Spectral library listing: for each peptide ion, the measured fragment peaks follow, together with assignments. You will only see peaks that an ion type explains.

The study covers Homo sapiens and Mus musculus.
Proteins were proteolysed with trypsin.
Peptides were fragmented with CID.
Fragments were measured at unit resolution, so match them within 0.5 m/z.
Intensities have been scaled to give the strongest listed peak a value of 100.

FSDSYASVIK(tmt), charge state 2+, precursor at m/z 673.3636
376.37(33%) "y1+"
489.28(100%) "y2+"
490.15(7%) "y2+ M+1"
572.17(5%) "a5+"
582.23(9%) "b5-H2O+"
588.35(15%) "y3+"
600.16(7%) "b5+"
643.19(2%) "a6+"
653.30(10%) "b6-H2O+"
664.40(12%) "prec-H2O++"
740.17(5%) "b7-H2O+"
746.49(27%) "y5+"
758.20(3%) "b7+"
839.34(22%) "b8-H2O+"
857.31(31%) "b8+"
858.21(3%) "b8+ M+1"
952.42(12%) "b9-H2O+"
970.36(10%) "b9+"
Confidence in the match: 99%

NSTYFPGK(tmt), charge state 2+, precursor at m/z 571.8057
202.05(2%) "b2+"
285.14(6%) "b3-H2O+"
376.18(2%) "y1+"
433.16(4%) "y2+"
448.16(24%) "b4-H2O+"
449.32(2%) "b4-H2O+ M+1"
462.32(5%) "y6-H2O++"
466.22(7%) "b4+"
471.34(3%) "y6++"
530.35(100%) "y3+"
531.34(7%) "y3+ M+1"
562.79(10%) "prec-H2O++"
585.27(2%) "a5+"
595.28(15%) "b5-H2O+"
613.18(34%) "b5+"
614.22(3%) "b5+ M+1"
677.37(42%) "y4+"
678.39(3%) "y4+ M+1"
710.27(2%) "b6+"
840.46(6%) "y5+"
Confidence in the match: 99%

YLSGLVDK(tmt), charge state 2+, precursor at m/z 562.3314
249.22(13%) "a2+"
277.24(12%) "b2+"
376.28(74%) "y1+"
421.28(8%) "b4+"
424.33(18%) "y6++"
491.27(100%) "y2+"
492.27(27%) "y2+ M+1"
506.33(12%) "a5+"
516.42(12%) "b5-H2O+"
534.24(50%) "b5+"
553.28(52%) "prec-H2O++"
590.38(81%) "y3+"
615.49(12%) "b6-H2O+"
633.36(38%) "b6+"
703.40(8%) "y4+"
760.49(18%) "y5+"
847.46(36%) "y6+"
Confidence in the match: 99%